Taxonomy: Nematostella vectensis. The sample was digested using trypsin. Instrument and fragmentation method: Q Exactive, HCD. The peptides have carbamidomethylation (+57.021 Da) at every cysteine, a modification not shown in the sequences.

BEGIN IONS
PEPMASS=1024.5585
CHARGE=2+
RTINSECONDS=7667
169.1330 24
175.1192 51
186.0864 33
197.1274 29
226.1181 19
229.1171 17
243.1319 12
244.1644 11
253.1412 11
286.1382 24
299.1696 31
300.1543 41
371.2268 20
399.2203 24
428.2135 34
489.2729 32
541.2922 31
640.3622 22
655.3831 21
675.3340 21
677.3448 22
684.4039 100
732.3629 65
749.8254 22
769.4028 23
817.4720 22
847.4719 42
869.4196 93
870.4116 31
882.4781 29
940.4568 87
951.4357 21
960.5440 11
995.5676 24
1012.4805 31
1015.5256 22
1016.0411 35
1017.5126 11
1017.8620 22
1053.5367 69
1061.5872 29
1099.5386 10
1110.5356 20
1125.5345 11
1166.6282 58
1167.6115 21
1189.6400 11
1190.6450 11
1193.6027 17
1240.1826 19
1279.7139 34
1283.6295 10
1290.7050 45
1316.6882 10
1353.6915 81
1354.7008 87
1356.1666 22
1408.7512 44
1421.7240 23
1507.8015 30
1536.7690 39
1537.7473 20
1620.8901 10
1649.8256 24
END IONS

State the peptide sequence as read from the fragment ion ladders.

A neutral mass of 2047.102 Da follows from the precursor at m/z 1024.5585 with charge 2+.

y-ion series, C-terminus onward, starting at 19.018 (water plus a proton):
y1 175.1192: +156.1014 = R
y(n) 489.2729: +314.1537 = a gap, perhaps Q + W
y(n) 675.3340: +186.0611 = a gap, perhaps W, or A + D, or E + G
y(n) 732.3629: +57.0289 = G
y(n) 869.4196: +137.0567 = H
y(n) 940.4568: +71.0372 = A
y(n) 1053.5367: +113.0799 = L/I
y(n) 1166.6282: +113.0915 = L/I
y(n) 1279.7139: +113.0857 = L/I
y(n) 1408.7512: +129.0373 = E
y(n) 1507.8015: +99.0503 = V
y(n) 1620.8901: +113.0886 = L/I
From the last y ion up to MH+: 427.22 = a gap, left open

Starting from a proton (1.007), the b series reads from the N-terminus:
b2 186.0864: +185.0791 = a gap, perhaps A + N, or G + Q
b3 299.1696: +113.0832 = L/I
b4 428.2135: +129.0439 = E
b5 541.2922: +113.0787 = L/I
b6 640.3622: +99.0700 = V
b7 769.4028: +129.0406 = E
b8 882.4781: +113.0753 = L/I
b9 995.5676: +113.0895 = L/I

These singly charged ions give only part of the sequence: {185.0791}LELVELLLAHG{186.0611}{314.1537}R. L stands for leucine or isoleucine, which have the same mass.

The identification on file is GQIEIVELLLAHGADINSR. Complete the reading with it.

185.0791 = GQ (calculated 185.080)
186.0611 = AD (calculated 186.064)
314.1537 = INS (calculated 314.159)
The whole peptide comes to 2047.106 Da, against 2047.102 measured.

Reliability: 0.99
Annotation: 175.1192: y1+; 186.0864: b2+; 229.1171: int(VE); 243.1319: int(IE); 299.1696: b3+; 300.1543: int(ADI); 428.2135: b4+; 489.2729: y4+; 541.2922: b5+; 640.3622: b6+; 675.3340: y6+; 732.3629: y7+; 769.4028: b7+; 869.4196: y8+; 882.4781: b8+; 940.4568: y9+; 995.5676: b9+; 1016.0411: precursor-NH3++; 1053.5367: y10+; 1166.6282: y11+; 1279.7139: y12+; 1408.7512: y13+; 1507.8015: y14+; 1620.8901: y15+